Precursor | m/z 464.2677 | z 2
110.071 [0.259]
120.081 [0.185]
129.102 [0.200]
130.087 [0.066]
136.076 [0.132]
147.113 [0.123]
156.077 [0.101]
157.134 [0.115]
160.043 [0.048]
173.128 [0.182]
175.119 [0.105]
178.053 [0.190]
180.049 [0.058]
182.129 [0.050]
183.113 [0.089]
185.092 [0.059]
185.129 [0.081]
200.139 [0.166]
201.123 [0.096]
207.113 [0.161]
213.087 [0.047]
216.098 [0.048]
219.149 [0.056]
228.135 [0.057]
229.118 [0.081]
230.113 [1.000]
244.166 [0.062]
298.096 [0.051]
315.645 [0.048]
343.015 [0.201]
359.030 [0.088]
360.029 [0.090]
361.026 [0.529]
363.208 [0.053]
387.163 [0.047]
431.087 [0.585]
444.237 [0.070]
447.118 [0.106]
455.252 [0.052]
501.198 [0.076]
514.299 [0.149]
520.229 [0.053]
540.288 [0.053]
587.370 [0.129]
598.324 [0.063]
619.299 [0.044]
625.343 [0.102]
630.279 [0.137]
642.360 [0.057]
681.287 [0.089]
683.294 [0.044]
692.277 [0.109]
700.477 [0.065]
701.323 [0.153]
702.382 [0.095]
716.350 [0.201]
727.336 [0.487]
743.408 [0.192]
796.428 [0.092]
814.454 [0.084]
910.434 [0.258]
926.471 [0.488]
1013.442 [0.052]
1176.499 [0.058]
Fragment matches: {"y1-H2O": 129.102, "y1-NH3": 130.087, "y1": 147.113, "a2": 157.134, "b2": 185.129, "y2": 244.166, "y5": 514.299, "y6": 642.360, "y7": 743.408, "y8-H2O": 796.428, "y8": 814.454}
First choice: LATQGVNPK (confidence 90%)
PTMs: none
Calculated mass: 926.5185 Da
Precursor mass error: +2.5 ppm
Species: Homo sapiens
Measured neutral mass: 926.521 Da
Peptide ends: one end was not made by the enzyme

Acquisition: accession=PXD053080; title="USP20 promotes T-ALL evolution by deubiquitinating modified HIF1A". The sample derives from Homo sapiens. The sample: material: cell lysate immunoprecipitate; genotype: USP20-Flag overexpression; treatment: control IgG pull-down. Digest: trypsin. The spectra were recorded on Orbitrap Exploris 480. The software merged each recognised isotope cluster into one peak at charge 1.